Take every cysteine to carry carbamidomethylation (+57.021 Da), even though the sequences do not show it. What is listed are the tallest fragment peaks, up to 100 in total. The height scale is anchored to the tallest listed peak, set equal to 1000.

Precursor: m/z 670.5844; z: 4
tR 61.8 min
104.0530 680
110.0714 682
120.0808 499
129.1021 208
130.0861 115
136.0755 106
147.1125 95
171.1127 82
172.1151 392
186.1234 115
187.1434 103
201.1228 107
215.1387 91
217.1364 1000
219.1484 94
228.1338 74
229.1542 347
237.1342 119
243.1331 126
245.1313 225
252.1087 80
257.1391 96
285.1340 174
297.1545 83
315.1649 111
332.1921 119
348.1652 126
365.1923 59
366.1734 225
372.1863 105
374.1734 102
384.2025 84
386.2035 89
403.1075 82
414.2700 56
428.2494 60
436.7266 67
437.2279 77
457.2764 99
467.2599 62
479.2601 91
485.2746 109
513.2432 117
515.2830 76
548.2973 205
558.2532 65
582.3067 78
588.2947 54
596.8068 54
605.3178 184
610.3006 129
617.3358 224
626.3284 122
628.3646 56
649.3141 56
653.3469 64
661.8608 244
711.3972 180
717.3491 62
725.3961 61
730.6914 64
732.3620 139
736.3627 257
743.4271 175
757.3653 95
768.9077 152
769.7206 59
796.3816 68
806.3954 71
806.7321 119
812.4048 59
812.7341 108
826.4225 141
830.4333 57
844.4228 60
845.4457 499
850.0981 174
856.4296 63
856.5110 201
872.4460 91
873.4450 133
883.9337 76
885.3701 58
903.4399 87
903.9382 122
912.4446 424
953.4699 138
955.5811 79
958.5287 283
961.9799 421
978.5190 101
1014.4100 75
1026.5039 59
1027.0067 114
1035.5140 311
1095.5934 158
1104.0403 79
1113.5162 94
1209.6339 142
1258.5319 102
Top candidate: MLEVHFVGDDDVLNHILDREGGAK
Confidence: confident
Modifications: none | Formula: C116H183N33O38S | Calculated monoisotopic mass: 2678.3122 Da | Bond coverage: 20 of 23 | From protein: Origin recognition complex subunit 2 (ORC2, Q13416) | Protein's organism: Homo sapiens | Observed mass: 2678.308 Da | Residues the ladder does not order: R19-E20, G21-A23
Peak assignments:
104.0530 imm. M
110.0714 imm. H
120.0808 imm. F
129.1021 y1-H2O
130.0861 y1-NH3
147.1125 y1
201.1228 y2-NH3
215.1387 int(LE-CO)
217.1364 a2
228.1338 int(LN)
237.1342 int(VH)
243.1331 int(LE)
245.1313 b2
252.1087 int(NH)
257.1391 int(HF-CO)
285.1340 int(HF)
315.1649 y4-NH3
332.1921 y4
348.1652 int(EVH-H2O)
365.1923 int(LNH)
366.1734 int(EVH)
374.1734 b3
384.2025 int(VHF)
403.1075 int(GDDD)
479.2601 int(LEVH)
513.2432 int(EVHF)
548.2973 y10++
582.3067 a5
596.8068 y11-NH3++
605.3178 y11++
610.3006 b5
617.3358 y6
653.3469 y12-NH3++
661.8608 y12++
711.3972 y13++
732.3620 y7
736.3627 y20+++
757.3653 b6
768.9077 y14++
812.4048 y22+++
812.7341 y22+++ M+1
826.4225 y15++
845.4457 y8
850.0981 y23+++
856.4296 b7
883.9337 y16++
903.4399 y17-H2O++
903.9382 y17-NH3++
912.4446 y17++
953.4699 y18-NH3++
958.5287 y9
961.9799 y18++
1026.5039 y19-H2O++
1027.0067 y19-NH3++
1035.5140 y19++
1095.5934 y10
1104.0403 y20++
1209.6339 y11
1258.5319 b11

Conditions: Material from Homo sapiens was analysed. The sample: strain: HEK293; material: cells; extract: total proteome; method: SILAC labelling; fraction: 01. Enzymatic digestion was performed using trypsin. The fragments were produced by HCD.